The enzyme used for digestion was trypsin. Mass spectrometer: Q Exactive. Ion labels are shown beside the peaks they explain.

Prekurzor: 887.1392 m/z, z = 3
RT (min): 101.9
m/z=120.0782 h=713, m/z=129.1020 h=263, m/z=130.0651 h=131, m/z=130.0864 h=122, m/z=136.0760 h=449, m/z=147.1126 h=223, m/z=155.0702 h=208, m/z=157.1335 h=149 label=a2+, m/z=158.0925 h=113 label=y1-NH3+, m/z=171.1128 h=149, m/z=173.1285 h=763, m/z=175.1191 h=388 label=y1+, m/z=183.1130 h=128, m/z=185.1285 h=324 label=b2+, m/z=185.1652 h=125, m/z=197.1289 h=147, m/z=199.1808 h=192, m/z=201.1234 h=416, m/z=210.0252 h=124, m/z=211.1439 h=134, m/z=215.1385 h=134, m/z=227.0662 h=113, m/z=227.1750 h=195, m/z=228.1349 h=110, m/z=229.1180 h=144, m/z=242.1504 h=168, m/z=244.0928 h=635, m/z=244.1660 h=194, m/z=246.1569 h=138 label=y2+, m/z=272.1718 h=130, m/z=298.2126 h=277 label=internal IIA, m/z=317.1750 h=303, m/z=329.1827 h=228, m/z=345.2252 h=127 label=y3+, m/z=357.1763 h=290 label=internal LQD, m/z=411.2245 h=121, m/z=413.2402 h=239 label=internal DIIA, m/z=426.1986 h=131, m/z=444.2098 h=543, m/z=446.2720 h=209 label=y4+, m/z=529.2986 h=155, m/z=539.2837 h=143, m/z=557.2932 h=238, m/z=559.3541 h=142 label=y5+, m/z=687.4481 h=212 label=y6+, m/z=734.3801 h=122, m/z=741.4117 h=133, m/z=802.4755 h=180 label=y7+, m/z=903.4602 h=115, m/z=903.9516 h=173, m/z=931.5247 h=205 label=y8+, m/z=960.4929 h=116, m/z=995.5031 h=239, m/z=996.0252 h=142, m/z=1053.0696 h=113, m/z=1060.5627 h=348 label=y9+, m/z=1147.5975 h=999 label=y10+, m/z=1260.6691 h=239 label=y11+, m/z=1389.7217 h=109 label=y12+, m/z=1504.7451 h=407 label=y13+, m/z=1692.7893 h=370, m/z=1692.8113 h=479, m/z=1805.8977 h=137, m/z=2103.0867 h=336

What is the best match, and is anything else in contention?
1. ALQDIIAILGM[Oxidation]DELSEEDKLTVAR, probability 99%

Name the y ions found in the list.
y1, y2, y3, y4, y5, y6, y7, y8, y9, y10, y11, y12 and y13.

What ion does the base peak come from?
The identity of the m/z 1147.5975 peak is y10+: the last 10 residues (SEEDKLTVAR), charge 1+.

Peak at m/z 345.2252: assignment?
m/z 345.2252: y3+, the last 3 residues (VAR), charge 1+.